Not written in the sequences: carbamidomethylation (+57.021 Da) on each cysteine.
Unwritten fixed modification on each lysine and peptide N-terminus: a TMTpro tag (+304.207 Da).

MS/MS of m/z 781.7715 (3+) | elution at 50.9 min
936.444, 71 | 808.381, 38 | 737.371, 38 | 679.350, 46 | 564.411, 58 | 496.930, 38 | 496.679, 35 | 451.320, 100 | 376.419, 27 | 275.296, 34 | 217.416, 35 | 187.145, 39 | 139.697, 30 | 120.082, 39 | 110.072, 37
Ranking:
* MNEEQIATVCLSVLK, 90%
Elemental formula: C89[13C]14H177N21[15N]4O31S2 | Share of listed intensity explained: 47% | Backbone bonds with an ion: 5 of 14
Matched peaks: y1 = 451.320; b5 = 936.444; y2 = 564.411; b3 = 679.350; b4 = 808.381

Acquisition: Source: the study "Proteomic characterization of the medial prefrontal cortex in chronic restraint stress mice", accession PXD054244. The sample originates from Mus musculus. The sample: material: medial prefrontal cortex. Digestion was done with trypsin. What were the spectra measured on? Orbitrap Fusion Lumos.